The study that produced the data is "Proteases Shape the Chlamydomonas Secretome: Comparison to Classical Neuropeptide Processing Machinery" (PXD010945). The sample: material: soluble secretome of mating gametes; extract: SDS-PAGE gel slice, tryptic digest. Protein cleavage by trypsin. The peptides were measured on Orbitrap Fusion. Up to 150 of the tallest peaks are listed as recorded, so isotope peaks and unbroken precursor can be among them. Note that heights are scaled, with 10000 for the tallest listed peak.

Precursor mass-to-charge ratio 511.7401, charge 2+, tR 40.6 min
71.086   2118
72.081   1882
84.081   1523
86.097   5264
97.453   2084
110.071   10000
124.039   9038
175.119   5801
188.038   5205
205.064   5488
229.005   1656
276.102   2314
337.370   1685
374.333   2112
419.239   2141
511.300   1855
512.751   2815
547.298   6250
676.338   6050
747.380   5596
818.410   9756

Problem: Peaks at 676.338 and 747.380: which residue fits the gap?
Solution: Measured gap 71.042 versus residue mass 71.037: a match to alanine (A).

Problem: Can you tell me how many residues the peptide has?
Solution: Length: 10 residues.

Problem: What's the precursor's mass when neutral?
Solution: (m/z − 1.00728) × 2 = 1021.466 Da.

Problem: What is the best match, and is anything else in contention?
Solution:
1) GM[+15.9949]AAEGAPFR | almost certain, 99%

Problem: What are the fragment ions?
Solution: 175.12 is y1, 419.24 is y3, 547.30 is y5, 676.34 is y6, 747.38 is y7, 818.41 is y8, 205.06 is b2, 276.10 is b3

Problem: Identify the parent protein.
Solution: phosphoribosylamine--glycine ligase (CHLRE_18g749497v5, A0A2K3CNK2), residues 290 to 299; it is shared, with other genes numbering 1.

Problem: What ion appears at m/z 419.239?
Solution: The m/z 419.239 peak is y3, meaning the last 3 residues (PFR), charge 1+.